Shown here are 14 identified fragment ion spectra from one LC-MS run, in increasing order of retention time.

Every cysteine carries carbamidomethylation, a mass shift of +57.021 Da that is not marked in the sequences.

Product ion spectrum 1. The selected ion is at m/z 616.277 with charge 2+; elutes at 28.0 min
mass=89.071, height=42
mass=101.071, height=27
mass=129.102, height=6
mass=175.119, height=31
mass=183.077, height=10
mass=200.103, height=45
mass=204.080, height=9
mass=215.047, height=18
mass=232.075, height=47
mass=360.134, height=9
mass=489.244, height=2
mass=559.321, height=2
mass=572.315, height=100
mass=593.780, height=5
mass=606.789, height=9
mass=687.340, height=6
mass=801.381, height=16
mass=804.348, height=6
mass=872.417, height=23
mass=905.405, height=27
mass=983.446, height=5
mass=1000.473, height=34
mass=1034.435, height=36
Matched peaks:
- y(1) +R, 175.119
- y(5), 572.315
- y(6) +D, 687.340
- y(7) +N, 801.381
- y(8) +A, 872.417
- y(9) +Q, 1000.473
- b(2) +AC, 232.075
- b(3) +Q, 360.134
- y(9)-NH3, 983.446
- a(2), 204.080
- QA internal, 200.103
- Imm-Q, 101.071
Match: ACQANDPQATR
P(correct): 0.99
Matched intensity: 68% | Backbone bonds with an ion: 6 of 10 | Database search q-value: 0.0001 | Residues whose order the peaks leave open: A1-C2, P7-T10

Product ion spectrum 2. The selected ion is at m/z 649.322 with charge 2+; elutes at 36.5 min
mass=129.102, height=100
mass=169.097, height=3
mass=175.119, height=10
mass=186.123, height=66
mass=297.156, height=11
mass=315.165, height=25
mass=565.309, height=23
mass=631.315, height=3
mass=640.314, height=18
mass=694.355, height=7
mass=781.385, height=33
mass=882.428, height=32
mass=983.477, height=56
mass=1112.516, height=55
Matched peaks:
- y(1) +R, 175.119
- y(5), 565.309
- y(6) +E, 694.355
- y(7) +S, 781.385
- y(8) +T, 882.428
- y(9) +T, 983.477
- y(10) +E, 1112.516
- b(2) +GK, 186.123
- b(3) +E, 315.165
- b(2)-NH3, 169.097
- b(3)-H2O, 297.156
- p-H2O²⁺, 640.314
Match: GKETTSEGAVYR
P(correct): 0.99
Matched intensity: 77% | Backbone bonds with an ion: 7 of 11 | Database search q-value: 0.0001 | Residues whose order the peaks leave open: G1-K2, G8-Y11

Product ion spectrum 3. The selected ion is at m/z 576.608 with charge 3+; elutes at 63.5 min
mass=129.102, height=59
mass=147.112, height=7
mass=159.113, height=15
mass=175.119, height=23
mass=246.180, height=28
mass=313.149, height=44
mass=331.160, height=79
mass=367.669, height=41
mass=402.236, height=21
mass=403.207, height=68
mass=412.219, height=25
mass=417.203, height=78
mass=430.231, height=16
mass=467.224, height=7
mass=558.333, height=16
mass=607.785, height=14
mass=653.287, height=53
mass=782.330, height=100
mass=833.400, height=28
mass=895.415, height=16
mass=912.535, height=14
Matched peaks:
- y(1) +R, 175.119
- y(3) +YE, 467.224
- y(5) +GE, 653.287
- y(6) +E, 782.330
- y(7) +I, 895.415
- b(7)²⁺, 367.669
- b(8) +V, 833.400
- b(8)²⁺, 417.203
Match: DGGHRPNVIEGEYER
P(correct): 0.90
Matched intensity: 46% | Backbone bonds with an ion: 6 of 14 | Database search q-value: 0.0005 | Residues whose order the peaks leave open: D1-N7, G11-E12, Y13-E14

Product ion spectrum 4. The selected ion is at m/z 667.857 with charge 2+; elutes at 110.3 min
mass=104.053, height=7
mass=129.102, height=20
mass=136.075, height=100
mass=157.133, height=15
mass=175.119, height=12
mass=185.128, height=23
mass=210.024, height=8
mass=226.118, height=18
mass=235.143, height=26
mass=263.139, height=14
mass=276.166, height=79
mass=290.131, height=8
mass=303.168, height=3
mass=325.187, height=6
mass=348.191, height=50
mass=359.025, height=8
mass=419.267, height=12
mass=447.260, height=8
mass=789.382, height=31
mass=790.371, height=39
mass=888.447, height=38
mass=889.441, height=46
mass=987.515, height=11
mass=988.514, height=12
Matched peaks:
- y(1) +R, 175.119
- y(2) +T, 276.166
- y(7), 789.382
- y(8) +V, 888.447
- y(9) +V, 987.515
- b(2) +LA, 185.128
- b(3) +Y, 348.191
- b(4) +V, 447.260
- a(2), 157.133
- a(4), 419.267
- YV-CO internal, 235.143
- YV internal, 263.139
- Imm-Y, 136.075
- y(9) 13C, 988.514
Match: LAYVVGDNINTR
P(correct): 0.99
Matched intensity: 72% | Backbone bonds with an ion: 6 of 11 | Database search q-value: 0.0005 | Residues whose order the peaks leave open: L1-A2, G6-N10

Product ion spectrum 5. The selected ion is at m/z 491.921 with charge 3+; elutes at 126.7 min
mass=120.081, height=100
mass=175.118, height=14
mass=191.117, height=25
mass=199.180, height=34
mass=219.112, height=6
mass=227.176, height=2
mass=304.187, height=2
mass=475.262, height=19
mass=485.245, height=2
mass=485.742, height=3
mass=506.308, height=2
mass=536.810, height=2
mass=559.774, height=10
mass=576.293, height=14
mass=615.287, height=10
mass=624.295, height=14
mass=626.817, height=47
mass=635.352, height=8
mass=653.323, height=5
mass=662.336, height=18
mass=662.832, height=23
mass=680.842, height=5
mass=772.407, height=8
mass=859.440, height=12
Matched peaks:
- y(1) +R, 175.118
- y(4) +FLA, 506.308
- y(5) +E, 635.352
- y(6) +H, 772.407
- y(7) +S, 859.440
- y(9)²⁺ +MQ, 559.774
- y(10)²⁺ +E, 624.295
- y(11)²⁺ +L, 680.842
- b(2) +LL, 227.176
- y(8)-H2O²⁺, 485.245
- y(8)-NH3²⁺, 485.742
- y(10)-H2O²⁺, 615.287
- a(2), 199.180
- Imm-F, 120.081
Match: LLEMQSHEFLAR
P(correct): 0.99
Matched intensity: 58% | Backbone bonds with an ion: 8 of 11 | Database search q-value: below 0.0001 | Residues whose order the peaks leave open: M4-Q5, F9-A11

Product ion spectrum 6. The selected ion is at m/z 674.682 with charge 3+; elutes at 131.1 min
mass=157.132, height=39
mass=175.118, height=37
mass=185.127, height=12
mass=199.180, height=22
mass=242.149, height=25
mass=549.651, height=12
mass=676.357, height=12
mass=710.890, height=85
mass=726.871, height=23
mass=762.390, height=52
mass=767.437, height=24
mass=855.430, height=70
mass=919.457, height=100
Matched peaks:
- y(1) +R, 175.118
- y(12)²⁺, 726.871
- y(13)²⁺ +A, 762.390
- y(14)²⁺ +W, 855.430
- y(16)²⁺ +GA, 919.457
- b(2) +AL, 185.127
- b(3) +G, 242.149
- a(2), 157.132
Match: ALGAWATIDYSREDVAKR
P(correct): 0.90
Matched intensity: 70% | Backbone bonds with an ion: 6 of 17 | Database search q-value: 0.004 | Residues whose order the peaks leave open: A1-L2, T7-K17

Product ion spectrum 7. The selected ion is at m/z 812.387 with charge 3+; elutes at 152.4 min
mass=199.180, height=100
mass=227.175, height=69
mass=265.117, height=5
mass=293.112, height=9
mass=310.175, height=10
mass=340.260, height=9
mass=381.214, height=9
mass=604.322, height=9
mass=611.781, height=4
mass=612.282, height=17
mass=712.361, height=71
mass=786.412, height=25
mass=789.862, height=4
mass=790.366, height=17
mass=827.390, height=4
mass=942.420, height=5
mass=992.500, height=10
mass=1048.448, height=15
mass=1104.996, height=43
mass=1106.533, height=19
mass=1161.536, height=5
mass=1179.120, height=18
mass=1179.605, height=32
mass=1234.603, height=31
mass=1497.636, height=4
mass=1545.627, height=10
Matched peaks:
- y(2) +YK, 310.175
- y(3) +A, 381.214
- y(6) +PYA, 712.361
- y(7) +D, 827.390
- y(8) +D, 942.420
- y(13), 1545.627
- y(18)²⁺, 1048.448
- y(19)²⁺ +L, 1104.996
- y(20)²⁺ +L, 1161.536
- b(2) +IL, 227.175
- b(3) +L, 340.260
- a(2), 199.180
Match: ILLLNSHVEETDEDDPYAAYK
P(correct): 0.90
Matched intensity: 63% | Backbone bonds with an ion: 9 of 20 | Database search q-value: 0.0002 | Residues whose order the peaks leave open: L4-V8, E9-E13, P16-A18, Y20-K21

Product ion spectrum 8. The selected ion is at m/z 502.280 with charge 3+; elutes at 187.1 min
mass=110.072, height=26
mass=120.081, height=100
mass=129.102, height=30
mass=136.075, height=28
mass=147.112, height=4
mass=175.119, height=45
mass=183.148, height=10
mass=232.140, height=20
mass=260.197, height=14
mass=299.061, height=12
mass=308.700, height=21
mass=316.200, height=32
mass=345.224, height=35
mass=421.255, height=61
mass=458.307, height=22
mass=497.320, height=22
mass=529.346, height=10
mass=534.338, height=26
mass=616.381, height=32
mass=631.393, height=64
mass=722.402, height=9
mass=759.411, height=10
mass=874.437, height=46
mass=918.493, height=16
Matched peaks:
- y(1) +R, 175.119
- y(3) +FV, 421.255
- y(4) +L, 534.338
- y(5) +P, 631.393
- y(5)²⁺, 316.200
- b(4), 497.320
- b(6) +FD, 759.411
- b(7) +D, 874.437
- Imm-F, 120.081
Match: LRNLFDDPLFVR
P(correct): 0.99
Matched intensity: 58% | Backbone bonds with an ion: 6 of 11 | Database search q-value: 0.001 | Residues whose order the peaks leave open: L1-L4, F5-D6, F10-V11

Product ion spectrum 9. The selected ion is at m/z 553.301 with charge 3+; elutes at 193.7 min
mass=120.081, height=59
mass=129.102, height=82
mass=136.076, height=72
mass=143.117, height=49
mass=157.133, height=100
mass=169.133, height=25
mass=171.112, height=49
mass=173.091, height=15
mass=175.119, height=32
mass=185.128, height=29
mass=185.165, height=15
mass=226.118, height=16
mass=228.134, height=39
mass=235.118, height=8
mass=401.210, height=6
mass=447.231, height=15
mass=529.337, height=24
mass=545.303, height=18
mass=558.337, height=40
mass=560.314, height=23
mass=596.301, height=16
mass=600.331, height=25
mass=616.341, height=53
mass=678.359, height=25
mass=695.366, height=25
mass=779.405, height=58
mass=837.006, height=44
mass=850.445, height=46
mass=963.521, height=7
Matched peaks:
- y(1) +R, 175.119
- y(4) +EQL, 545.303
- y(5) +A, 616.341
- y(6) +Y, 779.405
- y(7) +A, 850.445
- y(8) +L, 963.521
- b(5), 596.301
- b(6) +V, 695.366
- Imm-Y, 136.076
Match: QEPQLVLAYAEQLR
P(correct): 0.99
Matched intensity: 32% | Backbone bonds with an ion: 7 of 13 | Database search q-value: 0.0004 | Residues whose order the peaks leave open: Q1-L5, E11-L13

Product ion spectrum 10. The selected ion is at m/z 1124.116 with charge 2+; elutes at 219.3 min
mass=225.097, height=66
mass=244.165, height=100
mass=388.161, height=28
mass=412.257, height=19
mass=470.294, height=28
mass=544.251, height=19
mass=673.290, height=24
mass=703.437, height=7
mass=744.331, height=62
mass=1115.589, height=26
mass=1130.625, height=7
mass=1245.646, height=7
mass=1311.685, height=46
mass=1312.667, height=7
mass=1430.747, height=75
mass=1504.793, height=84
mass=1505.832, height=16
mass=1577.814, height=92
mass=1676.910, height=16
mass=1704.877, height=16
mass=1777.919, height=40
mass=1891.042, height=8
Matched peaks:
- y(7), 703.437
- y(11), 1130.625
- y(14) +GQD, 1430.747
- y(15) +F, 1577.814
- y(16) +V, 1676.910
- y(17) +T, 1777.919
- y(18) +L, 1891.042
- b(4), 470.294
- b(11), 1245.646
- p-NH3²⁺, 1115.589
Match: DLKLTVFGQDQAIDSLATAIK
P(correct): 0.90
Matched intensity: 39% | Backbone bonds with an ion: 8 of 20 | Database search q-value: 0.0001 | Residues whose order the peaks leave open: D1-K3, G8-D10, A12-D14, S15-K21

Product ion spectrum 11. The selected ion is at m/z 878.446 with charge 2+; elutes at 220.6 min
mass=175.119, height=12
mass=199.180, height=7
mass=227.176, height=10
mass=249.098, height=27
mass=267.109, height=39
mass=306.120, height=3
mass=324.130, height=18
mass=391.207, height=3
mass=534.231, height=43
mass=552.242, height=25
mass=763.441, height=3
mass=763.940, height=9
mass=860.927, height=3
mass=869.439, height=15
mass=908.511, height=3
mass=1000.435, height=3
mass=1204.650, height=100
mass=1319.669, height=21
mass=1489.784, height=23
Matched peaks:
- y(1) +R, 175.119
- y(8), 908.511
- y(11) +PAQ, 1204.650
- y(12) +D, 1319.669
- y(14) +GL, 1489.784
- b(2) +EH, 267.109
- b(3) +G, 324.130
- b(5) +LD, 552.242
- b(2)-H2O, 249.098
- b(3)-H2O, 306.120
- b(5)-H2O, 534.231
- p-H2O²⁺, 869.439
Match: EHGLDPAQMALAFVTR
P(correct): 0.90
Matched intensity: 90% | Backbone bonds with an ion: 6 of 15 | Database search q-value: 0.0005 | Residues whose order the peaks leave open: E1-H2, P6-Q8, M9-T15

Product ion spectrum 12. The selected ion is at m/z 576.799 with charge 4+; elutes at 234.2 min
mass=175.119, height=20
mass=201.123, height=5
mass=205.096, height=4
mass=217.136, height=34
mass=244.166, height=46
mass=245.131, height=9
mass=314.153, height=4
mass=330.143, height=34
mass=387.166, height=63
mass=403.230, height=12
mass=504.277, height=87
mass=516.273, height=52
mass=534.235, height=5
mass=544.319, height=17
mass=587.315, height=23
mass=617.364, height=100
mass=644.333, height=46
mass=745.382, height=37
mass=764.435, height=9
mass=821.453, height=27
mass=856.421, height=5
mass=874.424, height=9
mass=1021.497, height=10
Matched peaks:
- y(2) +PK, 244.166
- y(6), 516.273
- y(7) +A, 587.315
- y(8) +G, 644.333
- y(9) +T, 745.382
- y(10) +E, 874.424
- y(11) +F, 1021.497
- b(2) +ML, 245.131
- b(5) +SIV, 544.319
- y(10)-H2O, 856.421
- b(3)-H2O, 314.153
- a(2), 217.136
- LS internal, 201.123
Match: MLSIVPLMNGGGLFETGAGGSAPK
P(correct): 0.90
Matched intensity: 45% | Backbone bonds with an ion: 9 of 23 | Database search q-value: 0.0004 | Residues whose order the peaks leave open: M1-L2, S3-V5, P6-L13, G19-A22, P23-K24

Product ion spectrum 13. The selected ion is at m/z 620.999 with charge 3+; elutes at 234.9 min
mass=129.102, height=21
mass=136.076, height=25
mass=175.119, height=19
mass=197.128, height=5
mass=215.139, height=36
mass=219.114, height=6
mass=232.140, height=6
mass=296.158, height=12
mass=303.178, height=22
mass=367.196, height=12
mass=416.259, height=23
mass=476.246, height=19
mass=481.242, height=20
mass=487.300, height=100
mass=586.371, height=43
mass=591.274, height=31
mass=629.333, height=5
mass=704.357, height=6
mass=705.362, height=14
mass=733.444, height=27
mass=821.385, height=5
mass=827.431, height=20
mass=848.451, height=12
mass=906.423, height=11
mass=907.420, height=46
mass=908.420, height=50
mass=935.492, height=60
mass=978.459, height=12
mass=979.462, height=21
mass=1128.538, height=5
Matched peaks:
- y(1) +R, 175.119
- y(2) +G, 232.140
- y(3) +A, 303.178
- y(4) +L, 416.259
- y(5) +A, 487.300
- y(6) +V, 586.371
- y(7) +F, 733.444
- y(8) +D, 848.451
- y(9) +S, 935.492
- b(8), 827.431
- b(11) +VSD, 1128.538
- b(5)-NH3, 481.242
Match: QQGLALSEVSDFVALAGR
P(correct): 0.99
Matched intensity: 51% | Backbone bonds with an ion: 10 of 17 | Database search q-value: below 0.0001 | Residues whose order the peaks leave open: Q1-E8

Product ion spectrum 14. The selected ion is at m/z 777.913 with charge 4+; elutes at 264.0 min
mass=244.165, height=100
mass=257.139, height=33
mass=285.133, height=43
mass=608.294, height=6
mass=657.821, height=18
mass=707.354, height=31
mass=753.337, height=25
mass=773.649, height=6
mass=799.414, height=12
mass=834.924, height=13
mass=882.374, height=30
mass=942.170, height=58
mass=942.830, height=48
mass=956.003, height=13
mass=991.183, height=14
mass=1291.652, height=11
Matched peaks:
- y(2) +PK, 244.165
- y(25)³⁺, 942.170
- y(26)³⁺ +F, 991.183
- b(2) +HF, 285.133
- b(9)²⁺, 608.294
- b(10)²⁺ +V, 657.821
- b(11)²⁺ +V, 707.354
- b(13)²⁺ +LA, 799.414
- b(14)²⁺ +A, 834.924
- b(16)²⁺ +LE, 956.003
- a(2), 257.139
- p-NH3⁴⁺, 773.649
Match: HFFEVDRHFVVLAALEALADRGEIEPK
P(correct): 0.90
Matched intensity: 75% | Backbone bonds with an ion: 9 of 26 | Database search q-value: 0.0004 | Residues whose order the peaks leave open: F3-F9, L12-A13, L15-E16, A17-E25, P26-K27

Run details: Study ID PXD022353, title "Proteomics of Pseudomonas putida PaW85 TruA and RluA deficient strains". The sample is from Pseudomonas putida KT2440. Recorded for this sample: strain: PaW85 (KT2440 isogenic); material: whole cells; genotype: wild type; medium: M9 glucose + casamino acids; time: mid-log phase. Peptides were generated by digestion with trypsin. Run on LTQ Orbitrap XL.